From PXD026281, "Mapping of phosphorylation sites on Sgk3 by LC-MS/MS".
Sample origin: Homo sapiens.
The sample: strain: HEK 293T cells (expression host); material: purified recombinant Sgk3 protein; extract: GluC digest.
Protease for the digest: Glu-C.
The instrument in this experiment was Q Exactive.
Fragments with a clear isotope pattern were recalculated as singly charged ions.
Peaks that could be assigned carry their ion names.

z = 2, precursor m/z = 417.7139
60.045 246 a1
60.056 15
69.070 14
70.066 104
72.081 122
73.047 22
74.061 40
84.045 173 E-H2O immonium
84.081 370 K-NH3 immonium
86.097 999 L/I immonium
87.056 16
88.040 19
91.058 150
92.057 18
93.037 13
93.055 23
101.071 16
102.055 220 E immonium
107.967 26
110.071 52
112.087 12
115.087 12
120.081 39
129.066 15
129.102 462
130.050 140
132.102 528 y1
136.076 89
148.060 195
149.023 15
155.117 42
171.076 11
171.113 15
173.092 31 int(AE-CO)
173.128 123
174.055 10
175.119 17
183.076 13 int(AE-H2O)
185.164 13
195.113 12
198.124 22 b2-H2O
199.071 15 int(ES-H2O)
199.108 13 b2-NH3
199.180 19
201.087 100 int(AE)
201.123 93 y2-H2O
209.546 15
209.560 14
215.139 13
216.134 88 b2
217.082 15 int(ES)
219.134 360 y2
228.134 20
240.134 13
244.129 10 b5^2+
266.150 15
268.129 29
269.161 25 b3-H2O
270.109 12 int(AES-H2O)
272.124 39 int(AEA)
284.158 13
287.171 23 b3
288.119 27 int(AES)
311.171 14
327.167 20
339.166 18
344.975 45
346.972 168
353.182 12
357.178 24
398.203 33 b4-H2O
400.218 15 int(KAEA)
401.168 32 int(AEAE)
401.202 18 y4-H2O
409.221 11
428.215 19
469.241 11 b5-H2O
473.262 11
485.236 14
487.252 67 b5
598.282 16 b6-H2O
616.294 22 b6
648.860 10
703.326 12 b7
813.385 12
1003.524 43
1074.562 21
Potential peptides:
1. SKAEAESL - leaning
Observed mass: 833.413 Da